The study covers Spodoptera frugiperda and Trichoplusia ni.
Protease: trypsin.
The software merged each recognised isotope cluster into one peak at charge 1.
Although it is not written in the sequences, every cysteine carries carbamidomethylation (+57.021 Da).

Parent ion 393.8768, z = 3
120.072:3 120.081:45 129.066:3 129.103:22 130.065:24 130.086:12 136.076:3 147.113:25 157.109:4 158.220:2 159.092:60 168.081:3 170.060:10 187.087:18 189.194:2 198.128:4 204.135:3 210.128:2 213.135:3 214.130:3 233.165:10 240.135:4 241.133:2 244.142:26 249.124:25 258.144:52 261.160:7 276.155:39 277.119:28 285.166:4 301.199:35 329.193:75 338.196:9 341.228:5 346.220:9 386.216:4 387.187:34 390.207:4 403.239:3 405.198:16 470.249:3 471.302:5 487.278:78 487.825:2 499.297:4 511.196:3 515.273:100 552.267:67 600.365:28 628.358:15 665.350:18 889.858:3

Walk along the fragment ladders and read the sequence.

Precursor m/z 393.8768 at 3+ works out to 1178.609 Da neutral mass.

y series, read from the C-terminus, beginning at water plus a proton (19.018):
y1 147.113: +128.095 = K
y2 276.155: +129.042 = E
y3 405.198: +129.043 = E
y4 552.267: +147.069 = F
y5 665.350: +113.083 = L/I
From the final y ion to the whole peptide (MH+): 514.27 = an unread stretch

b ladder (N-terminus first), start = proton (1.007):
b? 329.193: +328.186 = an unread stretch
b? 515.273: +186.080 = W
b? 628.358: +113.085 = L/I

The steps fix [gap 328.186]WLFEEK, where a mass stands for residues that they leave open. Any L could be I.

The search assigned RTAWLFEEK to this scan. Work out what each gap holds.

328.186 Da is RTA, whose residues add up to 328.186.
Calculated mass 1178.608 Da; observed 1178.609 Da.

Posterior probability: 99%
Peak labels: 147.113 is y1, 276.155 is y2, 405.198 is y3, 552.267 is y4, 665.350 is y5, 329.193 is b3, 515.273 is b4, 628.358 is b5, 129.103 is y1-H2O, 130.086 is y1-NH3, 258.144 is y2-H2O, 387.187 is y3-H2O, 241.133 is b2-NH3, 301.199 is a3, 487.278 is a4, 600.365 is a5, 233.165 is int(LF-CO), 249.124 is int(FE-CO), 261.160 is int(LF), 277.119 is int(FE), 120.081 is imm. F, 159.092 is imm. W